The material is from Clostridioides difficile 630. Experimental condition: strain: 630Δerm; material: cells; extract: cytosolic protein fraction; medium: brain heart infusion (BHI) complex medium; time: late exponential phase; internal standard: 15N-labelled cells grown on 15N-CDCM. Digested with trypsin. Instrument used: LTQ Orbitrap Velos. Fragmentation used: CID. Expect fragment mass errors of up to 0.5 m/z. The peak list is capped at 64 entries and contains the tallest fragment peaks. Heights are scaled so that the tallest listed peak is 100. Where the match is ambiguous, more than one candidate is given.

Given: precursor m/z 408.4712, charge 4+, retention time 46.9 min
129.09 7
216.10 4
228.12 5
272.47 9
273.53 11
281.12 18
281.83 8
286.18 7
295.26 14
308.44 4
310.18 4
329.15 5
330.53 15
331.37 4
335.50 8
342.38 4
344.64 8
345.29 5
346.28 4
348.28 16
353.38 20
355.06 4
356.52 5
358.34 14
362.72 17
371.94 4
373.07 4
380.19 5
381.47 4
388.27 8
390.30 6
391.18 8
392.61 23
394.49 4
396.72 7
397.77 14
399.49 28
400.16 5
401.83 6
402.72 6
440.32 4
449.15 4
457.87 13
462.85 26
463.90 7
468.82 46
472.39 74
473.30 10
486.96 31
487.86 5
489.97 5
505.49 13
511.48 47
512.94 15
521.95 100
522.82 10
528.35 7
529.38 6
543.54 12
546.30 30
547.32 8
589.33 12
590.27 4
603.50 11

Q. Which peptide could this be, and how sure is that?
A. VKPTYVM[Oxidation]HLPNTSK - 98%

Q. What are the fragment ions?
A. b(2) 228.12, b(5)++ 295.26, y(4) 449.15, y(12)+++ 468.82, y(8)++ 472.39, b(8)++ 486.96, y(13)+++ 511.48, y(9)++ 521.95, b(9)++ 543.54, y(5) 546.30, y(5) isotope 547.32, b(5) 589.33, b(5) isotope 590.27, y(10)++ 603.50

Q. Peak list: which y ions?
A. y4, y5, y8, y9, y10, y12 and y13.